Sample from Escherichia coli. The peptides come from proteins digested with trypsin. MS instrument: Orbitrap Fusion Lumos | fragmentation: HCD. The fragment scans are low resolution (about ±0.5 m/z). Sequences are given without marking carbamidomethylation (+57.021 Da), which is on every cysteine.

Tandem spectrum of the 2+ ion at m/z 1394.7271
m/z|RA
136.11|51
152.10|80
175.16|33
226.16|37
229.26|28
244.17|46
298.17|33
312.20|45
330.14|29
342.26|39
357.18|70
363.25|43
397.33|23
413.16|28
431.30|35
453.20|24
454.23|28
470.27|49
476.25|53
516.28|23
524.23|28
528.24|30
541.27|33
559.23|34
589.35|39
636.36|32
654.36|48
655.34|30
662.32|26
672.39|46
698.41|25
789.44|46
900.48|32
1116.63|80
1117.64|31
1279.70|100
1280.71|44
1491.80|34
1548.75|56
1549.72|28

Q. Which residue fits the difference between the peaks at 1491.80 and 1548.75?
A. With a residue mass of 57.02, glycine (G) matches the gap of 56.95.

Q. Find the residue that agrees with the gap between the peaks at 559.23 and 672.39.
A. The interval measures 113.16 and matches leucine or isoleucine (L/I), residue mass 113.08.

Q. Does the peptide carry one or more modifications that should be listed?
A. No, none.

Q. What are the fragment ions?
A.
363.25: y3+ +TSR
476.25: y4+ +I
589.35: y5+ +I
789.44: y7+ +AE
1116.63: y10+ +PTE
1279.70: y11+ +Y
1491.80: y13+ +PD
1548.75: y14+ +G
431.30: b4+
559.23: b5+ +Q
672.39: b6+ +L
900.48: b8+ +LD
298.17: b3-H2O+
413.16: b4-H2O+
541.27: b5-H2O+
654.36: b6-H2O+
175.16: y1+ or a2+
136.11: Imm-Y
1117.64: y10+ M+1
1280.71: y11+ M+1
1549.72: y14+ M+1

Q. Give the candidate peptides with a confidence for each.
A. TTLDQLLDIVQGPDYPTEAEIITSR
Probability correct: 0.90
Alternative assignments: none found